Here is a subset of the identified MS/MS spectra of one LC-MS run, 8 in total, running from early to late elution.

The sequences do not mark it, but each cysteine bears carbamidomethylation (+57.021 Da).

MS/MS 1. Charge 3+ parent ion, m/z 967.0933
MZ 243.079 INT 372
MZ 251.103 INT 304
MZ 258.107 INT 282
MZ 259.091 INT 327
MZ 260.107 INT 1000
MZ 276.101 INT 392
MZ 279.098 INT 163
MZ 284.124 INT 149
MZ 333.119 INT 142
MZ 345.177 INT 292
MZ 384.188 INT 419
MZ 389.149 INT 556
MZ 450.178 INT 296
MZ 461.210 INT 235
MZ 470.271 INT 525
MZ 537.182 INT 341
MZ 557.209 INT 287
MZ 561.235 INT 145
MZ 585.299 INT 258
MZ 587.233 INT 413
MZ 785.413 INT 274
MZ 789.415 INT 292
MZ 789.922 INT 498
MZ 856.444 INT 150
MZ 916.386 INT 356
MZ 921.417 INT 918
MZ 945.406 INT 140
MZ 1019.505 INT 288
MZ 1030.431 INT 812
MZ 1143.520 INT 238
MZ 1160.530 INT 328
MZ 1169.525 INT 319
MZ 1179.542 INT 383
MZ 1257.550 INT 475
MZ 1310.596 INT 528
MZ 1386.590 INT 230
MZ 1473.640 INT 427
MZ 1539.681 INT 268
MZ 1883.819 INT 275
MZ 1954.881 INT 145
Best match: MQEATPSAQATNETQMCYASLDHSVK selected as M+1
Certainty: 0.90
Next best: none in contention
Peak assignments:
MZ 243.079 INT 372 (b2-NH3)
MZ 251.103 INT 304 (unassigned)
MZ 258.107 INT 282 (internal-QE)
MZ 259.091 INT 327 (unassigned)
MZ 260.107 INT 1000 (b2)
MZ 276.101 INT 392 (unassigned)
MZ 279.098 INT 163 (unassigned)
MZ 284.124 INT 149 (unassigned)
MZ 333.119 INT 142 (unassigned)
MZ 345.177 INT 292 (unassigned)
MZ 384.188 INT 419 (internal-PSAQ)
MZ 389.149 INT 556 (b3)
MZ 450.178 INT 296 (unassigned)
MZ 461.210 INT 235 (unassigned)
MZ 470.271 INT 525 (y4)
MZ 537.182 INT 341 (unassigned)
MZ 557.209 INT 287 (unassigned)
MZ 561.235 INT 145 (b5)
MZ 585.299 INT 258 (y5)
MZ 587.233 INT 413 (unassigned)
MZ 785.413 INT 274 (y7)
MZ 789.415 INT 292 (unassigned)
MZ 789.922 INT 498 (unassigned)
MZ 856.444 INT 150 (y8)
MZ 916.386 INT 356 (unassigned)
MZ 921.417 INT 918 (unassigned)
MZ 945.406 INT 140 (unassigned)
MZ 1019.505 INT 288 (y9)
MZ 1030.431 INT 812 (unassigned)
MZ 1143.520 INT 238 (unassigned)
MZ 1160.530 INT 328 (y21-H2O(2+))
MZ 1169.525 INT 319 (y21(2+))
MZ 1179.542 INT 383 (y10)
MZ 1257.550 INT 475 (unassigned)
MZ 1310.596 INT 528 (y11)
MZ 1386.590 INT 230 (unassigned)
MZ 1473.640 INT 427 (unassigned)
MZ 1539.681 INT 268 (y13)
MZ 1883.819 INT 275 (y16)
MZ 1954.881 INT 145 (y17)

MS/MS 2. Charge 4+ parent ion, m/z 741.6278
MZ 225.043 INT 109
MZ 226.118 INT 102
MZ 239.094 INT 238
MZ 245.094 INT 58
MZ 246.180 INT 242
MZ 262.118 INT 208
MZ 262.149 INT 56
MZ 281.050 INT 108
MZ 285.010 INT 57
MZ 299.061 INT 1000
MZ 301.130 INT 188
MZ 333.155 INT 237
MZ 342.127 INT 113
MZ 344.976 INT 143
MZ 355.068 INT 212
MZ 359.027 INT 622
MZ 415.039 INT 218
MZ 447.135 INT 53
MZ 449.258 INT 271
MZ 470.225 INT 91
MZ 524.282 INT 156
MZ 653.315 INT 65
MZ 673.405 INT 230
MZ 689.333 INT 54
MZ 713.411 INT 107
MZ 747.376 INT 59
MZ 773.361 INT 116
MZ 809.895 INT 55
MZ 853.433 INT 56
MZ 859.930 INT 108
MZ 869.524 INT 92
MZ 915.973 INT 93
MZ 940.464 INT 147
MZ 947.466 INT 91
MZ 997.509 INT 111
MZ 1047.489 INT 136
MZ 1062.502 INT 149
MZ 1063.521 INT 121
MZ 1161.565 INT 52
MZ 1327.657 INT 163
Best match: FNALKVPVPEDKYTAQVDAEEKEDVK selected as M+1
Certainty: 0.85
Next best: none in contention
Peak assignments:
MZ 225.043 INT 109 (unassigned)
MZ 226.118 INT 102 (unassigned)
MZ 239.094 INT 238 (unassigned)
MZ 245.094 INT 58 (b2-NH3)
MZ 246.180 INT 242 (y2)
MZ 262.118 INT 208 (b2)
MZ 262.149 INT 56 (unassigned)
MZ 281.050 INT 108 (unassigned)
MZ 285.010 INT 57 (unassigned)
MZ 299.061 INT 1000 (unassigned)
MZ 301.130 INT 188 (unassigned)
MZ 333.155 INT 237 (b3)
MZ 342.127 INT 113 (internal-PED)
MZ 344.976 INT 143 (unassigned)
MZ 355.068 INT 212 (unassigned)
MZ 359.027 INT 622 (unassigned)
MZ 415.039 INT 218 (unassigned)
MZ 447.135 INT 53 (unassigned)
MZ 449.258 INT 271 (unassigned)
MZ 470.225 INT 91 (internal-PEDK)
MZ 524.282 INT 156 (unassigned)
MZ 653.315 INT 65 (unassigned)
MZ 673.405 INT 230 (b6)
MZ 689.333 INT 54 (unassigned)
MZ 713.411 INT 107 (unassigned)
MZ 747.376 INT 59 (y6)
MZ 773.361 INT 116 (unassigned)
MZ 809.895 INT 55 (unassigned)
MZ 853.433 INT 56 (unassigned)
MZ 859.930 INT 108 (unassigned)
MZ 869.524 INT 92 (b8)
MZ 915.973 INT 93 (unassigned)
MZ 940.464 INT 147 (unassigned)
MZ 947.466 INT 91 (y8)
MZ 997.509 INT 111 (unassigned)
MZ 1047.489 INT 136 (y18(2+))
MZ 1062.502 INT 149 (y9)
MZ 1063.521 INT 121 (unassigned)
MZ 1161.565 INT 52 (y10)
MZ 1327.657 INT 163 (unassigned)

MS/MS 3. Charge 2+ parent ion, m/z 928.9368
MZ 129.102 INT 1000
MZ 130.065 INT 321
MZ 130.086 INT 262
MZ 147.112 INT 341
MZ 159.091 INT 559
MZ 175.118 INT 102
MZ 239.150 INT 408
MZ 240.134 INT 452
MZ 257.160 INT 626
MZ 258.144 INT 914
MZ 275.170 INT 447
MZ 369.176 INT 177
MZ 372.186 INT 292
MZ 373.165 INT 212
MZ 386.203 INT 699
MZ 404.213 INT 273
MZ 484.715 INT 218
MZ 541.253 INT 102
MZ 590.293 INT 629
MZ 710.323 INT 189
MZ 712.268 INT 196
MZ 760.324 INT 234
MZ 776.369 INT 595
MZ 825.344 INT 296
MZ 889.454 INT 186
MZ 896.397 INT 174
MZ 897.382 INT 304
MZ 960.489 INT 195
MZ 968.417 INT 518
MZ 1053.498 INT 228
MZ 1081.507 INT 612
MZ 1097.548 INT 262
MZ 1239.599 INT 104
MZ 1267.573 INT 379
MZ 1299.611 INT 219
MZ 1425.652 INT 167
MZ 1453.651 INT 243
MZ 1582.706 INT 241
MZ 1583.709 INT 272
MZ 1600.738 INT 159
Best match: KQDWSDHAIWWEQK
Certainty: 0.99
Next best: none in contention
Peak assignments:
MZ 129.102 INT 1000 (y1-H2O)
MZ 130.065 INT 321 (unassigned)
MZ 130.086 INT 262 (y1-NH3)
MZ 147.112 INT 341 (y1)
MZ 159.091 INT 559 (Imm-W)
MZ 175.118 INT 102 (unassigned)
MZ 239.150 INT 408 (b2-H2O)
MZ 240.134 INT 452 (b2-NH3)
MZ 257.160 INT 626 (b2)
MZ 258.144 INT 914 (y2-NH3)
MZ 275.170 INT 447 (y2)
MZ 369.176 INT 177 (unassigned)
MZ 372.186 INT 292 (b3)
MZ 373.165 INT 212 (internal-WW)
MZ 386.203 INT 699 (y3-H2O)
MZ 404.213 INT 273 (y3)
MZ 484.715 INT 218 (b8(2+))
MZ 541.253 INT 102 (b9(2+))
MZ 590.293 INT 629 (y4)
MZ 710.323 INT 189 (unassigned)
MZ 712.268 INT 196 (unassigned)
MZ 760.324 INT 234 (b6)
MZ 776.369 INT 595 (y5)
MZ 825.344 INT 296 (unassigned)
MZ 889.454 INT 186 (y6)
MZ 896.397 INT 174 (unassigned)
MZ 897.382 INT 304 (b7)
MZ 960.489 INT 195 (y7)
MZ 968.417 INT 518 (b8)
MZ 1053.498 INT 228 (unassigned)
MZ 1081.507 INT 612 (b9)
MZ 1097.548 INT 262 (y8)
MZ 1239.599 INT 104 (unassigned)
MZ 1267.573 INT 379 (b10)
MZ 1299.611 INT 219 (y10)
MZ 1425.652 INT 167 (unassigned)
MZ 1453.651 INT 243 (b11)
MZ 1582.706 INT 241 (b12)
MZ 1583.709 INT 272 (b12 isotope)
MZ 1600.738 INT 159 (unassigned)

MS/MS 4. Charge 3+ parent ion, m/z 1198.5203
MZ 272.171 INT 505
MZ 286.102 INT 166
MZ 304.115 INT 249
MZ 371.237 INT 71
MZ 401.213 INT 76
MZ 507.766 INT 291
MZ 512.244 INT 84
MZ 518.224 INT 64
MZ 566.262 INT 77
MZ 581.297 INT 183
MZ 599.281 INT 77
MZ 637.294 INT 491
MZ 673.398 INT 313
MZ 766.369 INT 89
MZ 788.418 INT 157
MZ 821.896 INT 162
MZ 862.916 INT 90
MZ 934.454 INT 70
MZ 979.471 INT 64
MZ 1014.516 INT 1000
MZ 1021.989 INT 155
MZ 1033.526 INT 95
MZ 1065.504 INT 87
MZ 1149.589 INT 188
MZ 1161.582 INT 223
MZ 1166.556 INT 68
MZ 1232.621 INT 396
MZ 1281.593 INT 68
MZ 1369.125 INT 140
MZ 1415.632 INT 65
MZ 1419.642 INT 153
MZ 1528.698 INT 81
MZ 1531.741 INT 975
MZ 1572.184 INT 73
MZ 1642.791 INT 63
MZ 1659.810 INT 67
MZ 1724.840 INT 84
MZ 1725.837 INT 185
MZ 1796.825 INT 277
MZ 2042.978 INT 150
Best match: TDSFSSMTSDSDTTSPTGQQPSDAFPEDSSKVPR selected as M+1
Certainty: 0.90
Next best: none in contention
Peak assignments:
MZ 272.171 INT 505 (y2)
MZ 286.102 INT 166 (b3-H2O)
MZ 304.115 INT 249 (b3)
MZ 371.237 INT 71 (y3)
MZ 401.213 INT 76 (unassigned)
MZ 507.766 INT 291 (y9(2+))
MZ 512.244 INT 84 (internal-PTGQQ)
MZ 518.224 INT 64 (internal-PSDAF)
MZ 566.262 INT 77 (unassigned)
MZ 581.297 INT 183 (y10(2+))
MZ 599.281 INT 77 (unassigned)
MZ 637.294 INT 491 (unassigned)
MZ 673.398 INT 313 (y6)
MZ 766.369 INT 89 (y14(2+))
MZ 788.418 INT 157 (y7)
MZ 821.896 INT 162 (y15-NH3(2+))
MZ 862.916 INT 90 (unassigned)
MZ 934.454 INT 70 (unassigned)
MZ 979.471 INT 64 (unassigned)
MZ 1014.516 INT 1000 (y9)
MZ 1021.989 INT 155 (y19(2+))
MZ 1033.526 INT 95 (unassigned)
MZ 1065.504 INT 87 (y20(2+))
MZ 1149.589 INT 188 (unassigned)
MZ 1161.582 INT 223 (y10)
MZ 1166.556 INT 68 (y22(2+))
MZ 1232.621 INT 396 (y11)
MZ 1281.593 INT 68 (unassigned)
MZ 1369.125 INT 140 (unassigned)
MZ 1415.632 INT 65 (unassigned)
MZ 1419.642 INT 153 (unassigned)
MZ 1528.698 INT 81 (unassigned)
MZ 1531.741 INT 975 (y14)
MZ 1572.184 INT 73 (unassigned)
MZ 1642.791 INT 63 (y15-NH3)
MZ 1659.810 INT 67 (y15)
MZ 1724.840 INT 84 (unassigned)
MZ 1725.837 INT 185 (unassigned)
MZ 1796.825 INT 277 (unassigned)
MZ 2042.978 INT 150 (y19)

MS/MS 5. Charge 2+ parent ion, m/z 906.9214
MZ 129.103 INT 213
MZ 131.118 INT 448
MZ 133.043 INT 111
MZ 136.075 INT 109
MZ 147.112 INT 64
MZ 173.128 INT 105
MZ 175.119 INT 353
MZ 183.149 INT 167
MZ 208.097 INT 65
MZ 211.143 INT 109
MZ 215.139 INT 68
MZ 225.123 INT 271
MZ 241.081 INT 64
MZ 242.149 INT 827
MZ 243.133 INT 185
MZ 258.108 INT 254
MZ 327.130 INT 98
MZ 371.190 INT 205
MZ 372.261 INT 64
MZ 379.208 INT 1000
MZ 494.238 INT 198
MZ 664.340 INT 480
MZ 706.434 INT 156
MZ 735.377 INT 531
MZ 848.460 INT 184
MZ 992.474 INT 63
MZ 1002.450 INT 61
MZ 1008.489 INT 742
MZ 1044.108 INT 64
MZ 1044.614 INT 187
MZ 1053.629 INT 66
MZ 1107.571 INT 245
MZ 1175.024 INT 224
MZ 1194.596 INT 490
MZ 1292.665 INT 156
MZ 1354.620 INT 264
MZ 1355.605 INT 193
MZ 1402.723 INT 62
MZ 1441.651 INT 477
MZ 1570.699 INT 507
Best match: LQESCSVCLAGLDGFR selected as M+1
Certainty: 0.90
Next best: none in contention
Peak assignments:
MZ 129.103 INT 213 (unassigned)
MZ 131.118 INT 448 (unassigned)
MZ 133.043 INT 111 (Imm-C(cam))
MZ 136.075 INT 109 (unassigned)
MZ 147.112 INT 64 (unassigned)
MZ 173.128 INT 105 (unassigned)
MZ 175.119 INT 353 (y1)
MZ 183.149 INT 167 (unassigned)
MZ 208.097 INT 65 (unassigned)
MZ 211.143 INT 109 (unassigned)
MZ 215.139 INT 68 (unassigned)
MZ 225.123 INT 271 (b2-NH3)
MZ 241.081 INT 64 (unassigned)
MZ 242.149 INT 827 (b2)
MZ 243.133 INT 185 (unassigned)
MZ 258.108 INT 254 (internal-QE)
MZ 327.130 INT 98 (unassigned)
MZ 371.190 INT 205 (b3)
MZ 372.261 INT 64 (unassigned)
MZ 379.208 INT 1000 (y3)
MZ 494.238 INT 198 (y4)
MZ 664.340 INT 480 (y6)
MZ 706.434 INT 156 (unassigned)
MZ 735.377 INT 531 (y7)
MZ 848.460 INT 184 (y8)
MZ 992.474 INT 63 (unassigned)
MZ 1002.450 INT 61 (unassigned)
MZ 1008.489 INT 742 (y9)
MZ 1044.108 INT 64 (unassigned)
MZ 1044.614 INT 187 (unassigned)
MZ 1053.629 INT 66 (unassigned)
MZ 1107.571 INT 245 (unassigned)
MZ 1175.024 INT 224 (unassigned)
MZ 1194.596 INT 490 (y11)
MZ 1292.665 INT 156 (unassigned)
MZ 1354.620 INT 264 (y12)
MZ 1355.605 INT 193 (unassigned)
MZ 1402.723 INT 62 (unassigned)
MZ 1441.651 INT 477 (y13)
MZ 1570.699 INT 507 (y14)

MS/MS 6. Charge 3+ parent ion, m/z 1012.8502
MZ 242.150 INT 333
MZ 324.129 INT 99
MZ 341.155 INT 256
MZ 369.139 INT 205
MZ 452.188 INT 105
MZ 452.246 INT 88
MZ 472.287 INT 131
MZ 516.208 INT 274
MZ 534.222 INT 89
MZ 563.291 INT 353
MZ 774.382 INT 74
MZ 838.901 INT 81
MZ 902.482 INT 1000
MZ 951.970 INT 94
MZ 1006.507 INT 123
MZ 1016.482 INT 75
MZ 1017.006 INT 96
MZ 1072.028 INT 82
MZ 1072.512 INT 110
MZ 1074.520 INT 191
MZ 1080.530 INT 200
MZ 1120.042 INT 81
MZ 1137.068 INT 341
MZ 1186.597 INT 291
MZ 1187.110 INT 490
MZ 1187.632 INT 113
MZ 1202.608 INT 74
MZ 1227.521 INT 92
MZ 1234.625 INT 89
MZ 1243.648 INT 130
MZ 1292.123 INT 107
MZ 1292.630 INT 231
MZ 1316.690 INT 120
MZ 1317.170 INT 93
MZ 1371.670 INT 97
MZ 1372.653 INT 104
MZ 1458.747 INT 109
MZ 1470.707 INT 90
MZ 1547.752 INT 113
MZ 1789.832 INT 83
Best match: QSTSFLVLQEILESEEKGDPNKPSGFR selected as M+1
Certainty: 0.90
Next best: none in contention
Peak assignments:
MZ 242.150 INT 333 (internal-LQ)
MZ 324.129 INT 99 (unassigned)
MZ 341.155 INT 256 (unassigned)
MZ 369.139 INT 205 (unassigned)
MZ 452.188 INT 105 (unassigned)
MZ 452.246 INT 88 (unassigned)
MZ 472.287 INT 131 (unassigned)
MZ 516.208 INT 274 (unassigned)
MZ 534.222 INT 89 (b5-NH3)
MZ 563.291 INT 353 (y5)
MZ 774.382 INT 74 (y14(2+))
MZ 838.901 INT 81 (y15(2+))
MZ 902.482 INT 1000 (y8)
MZ 951.970 INT 94 (y17(2+))
MZ 1006.507 INT 123 (prec-H2O(3+))
MZ 1016.482 INT 75 (unassigned)
MZ 1017.006 INT 96 (unassigned)
MZ 1072.028 INT 82 (y19-NH3(2+))
MZ 1072.512 INT 110 (unassigned)
MZ 1074.520 INT 191 (y10)
MZ 1080.530 INT 200 (y19(2+))
MZ 1120.042 INT 81 (unassigned)
MZ 1137.068 INT 341 (y20(2+))
MZ 1186.597 INT 291 (y21(2+))
MZ 1187.110 INT 490 (unassigned)
MZ 1187.632 INT 113 (unassigned)
MZ 1202.608 INT 74 (y11)
MZ 1227.521 INT 92 (unassigned)
MZ 1234.625 INT 89 (y22-NH3(2+))
MZ 1243.648 INT 130 (unassigned)
MZ 1292.123 INT 107 (unassigned)
MZ 1292.630 INT 231 (unassigned)
MZ 1316.690 INT 120 (y23(2+))
MZ 1317.170 INT 93 (unassigned)
MZ 1371.670 INT 97 (unassigned)
MZ 1372.653 INT 104 (unassigned)
MZ 1458.747 INT 109 (unassigned)
MZ 1470.707 INT 90 (unassigned)
MZ 1547.752 INT 113 (y14)
MZ 1789.832 INT 83 (unassigned)

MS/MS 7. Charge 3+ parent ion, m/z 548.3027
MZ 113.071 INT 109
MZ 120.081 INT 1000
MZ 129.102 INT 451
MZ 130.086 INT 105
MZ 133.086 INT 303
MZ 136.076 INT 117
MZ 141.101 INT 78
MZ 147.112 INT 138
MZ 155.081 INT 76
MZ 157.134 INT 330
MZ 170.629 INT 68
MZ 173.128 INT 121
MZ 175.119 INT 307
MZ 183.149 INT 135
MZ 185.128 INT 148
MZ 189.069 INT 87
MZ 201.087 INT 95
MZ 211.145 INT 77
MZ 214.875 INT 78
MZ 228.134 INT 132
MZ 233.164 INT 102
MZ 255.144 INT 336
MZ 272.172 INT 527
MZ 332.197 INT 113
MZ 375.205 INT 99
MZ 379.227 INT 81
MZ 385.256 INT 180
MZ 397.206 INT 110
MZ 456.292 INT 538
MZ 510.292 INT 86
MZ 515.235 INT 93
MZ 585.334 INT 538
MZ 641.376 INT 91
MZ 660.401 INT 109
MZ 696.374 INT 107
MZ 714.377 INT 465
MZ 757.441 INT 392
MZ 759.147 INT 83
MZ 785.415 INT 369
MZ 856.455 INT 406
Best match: LAFLNVQAAEEALPR selected as M+1
Certainty: 0.90
Next best: none in contention
Peak assignments:
MZ 113.071 INT 109 (unassigned)
MZ 120.081 INT 1000 (Imm-F)
MZ 129.102 INT 451 (unassigned)
MZ 130.086 INT 105 (unassigned)
MZ 133.086 INT 303 (unassigned)
MZ 136.076 INT 117 (unassigned)
MZ 141.101 INT 78 (unassigned)
MZ 147.112 INT 138 (unassigned)
MZ 155.081 INT 76 (unassigned)
MZ 157.134 INT 330 (a2)
MZ 170.629 INT 68 (unassigned)
MZ 173.128 INT 121 (unassigned)
MZ 175.119 INT 307 (y1)
MZ 183.149 INT 135 (internal-LP-CO)
MZ 185.128 INT 148 (b2)
MZ 189.069 INT 87 (unassigned)
MZ 201.087 INT 95 (internal-AE)
MZ 211.145 INT 77 (internal-LP)
MZ 214.875 INT 78 (unassigned)
MZ 228.134 INT 132 (internal-LN)
MZ 233.164 INT 102 (unassigned)
MZ 255.144 INT 336 (y2-NH3)
MZ 272.172 INT 527 (y2)
MZ 332.197 INT 113 (b3)
MZ 375.205 INT 99 (internal-FLN)
MZ 379.227 INT 81 (unassigned)
MZ 385.256 INT 180 (y3)
MZ 397.206 INT 110 (unassigned)
MZ 456.292 INT 538 (y4)
MZ 510.292 INT 86 (unassigned)
MZ 515.235 INT 93 (unassigned)
MZ 585.334 INT 538 (y5)
MZ 641.376 INT 91 (unassigned)
MZ 660.401 INT 109 (unassigned)
MZ 696.374 INT 107 (y6-H2O)
MZ 714.377 INT 465 (y6)
MZ 757.441 INT 392 (unassigned)
MZ 759.147 INT 83 (unassigned)
MZ 785.415 INT 369 (y7)
MZ 856.455 INT 406 (y8)

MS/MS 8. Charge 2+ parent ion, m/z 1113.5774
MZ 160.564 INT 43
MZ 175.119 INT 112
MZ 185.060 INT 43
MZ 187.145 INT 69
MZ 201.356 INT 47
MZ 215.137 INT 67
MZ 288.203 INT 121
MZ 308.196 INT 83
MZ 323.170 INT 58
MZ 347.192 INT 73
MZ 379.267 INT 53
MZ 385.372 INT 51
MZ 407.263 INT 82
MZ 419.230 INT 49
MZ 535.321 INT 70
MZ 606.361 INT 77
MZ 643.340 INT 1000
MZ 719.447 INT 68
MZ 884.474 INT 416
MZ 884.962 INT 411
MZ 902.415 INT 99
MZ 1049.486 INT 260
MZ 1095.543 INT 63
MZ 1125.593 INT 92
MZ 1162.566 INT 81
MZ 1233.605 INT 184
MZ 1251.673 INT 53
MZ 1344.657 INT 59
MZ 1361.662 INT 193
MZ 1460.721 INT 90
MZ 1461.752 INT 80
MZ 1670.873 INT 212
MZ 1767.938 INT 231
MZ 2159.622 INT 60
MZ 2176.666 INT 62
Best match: LTDQPPLVQAIFSGDPEEIR selected as M+1
Certainty: 0.90
Next best: none in contention
Peak assignments:
MZ 160.564 INT 43 (unassigned)
MZ 175.119 INT 112 (y1)
MZ 185.060 INT 43 (unassigned)
MZ 187.145 INT 69 (a2)
MZ 201.356 INT 47 (unassigned)
MZ 215.137 INT 67 (b2)
MZ 288.203 INT 121 (y2)
MZ 308.196 INT 83 (internal-PPL)
MZ 323.170 INT 58 (internal-QPP)
MZ 347.192 INT 73 (unassigned)
MZ 379.267 INT 53 (unassigned)
MZ 385.372 INT 51 (unassigned)
MZ 407.263 INT 82 (internal-PPLV)
MZ 419.230 INT 49 (internal-AIFS)
MZ 535.321 INT 70 (internal-PPLVQ)
MZ 606.361 INT 77 (internal-PPLVQA)
MZ 643.340 INT 1000 (y5)
MZ 719.447 INT 68 (unassigned)
MZ 884.474 INT 416 (y16(2+))
MZ 884.962 INT 411 (unassigned)
MZ 902.415 INT 99 (y8)
MZ 1049.486 INT 260 (y9)
MZ 1095.543 INT 63 (unassigned)
MZ 1125.593 INT 92 (unassigned)
MZ 1162.566 INT 81 (y10)
MZ 1233.605 INT 184 (y11)
MZ 1251.673 INT 53 (unassigned)
MZ 1344.657 INT 59 (y12-NH3)
MZ 1361.662 INT 193 (y12)
MZ 1460.721 INT 90 (y13)
MZ 1461.752 INT 80 (unassigned)
MZ 1670.873 INT 212 (y15)
MZ 1767.938 INT 231 (y16)
MZ 2159.622 INT 60 (unassigned)
MZ 2176.666 INT 62 (unassigned)

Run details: Material from Homo sapiens was analysed. Recorded for this sample: clinical group: rheumatoid arthritis; material: CD19+ B cells; treatment: tocilizumab; time: 4 months; method: LC-MS/MS Q Exactive. Protease used: trypsin. MS2 fragmentation method: HCD.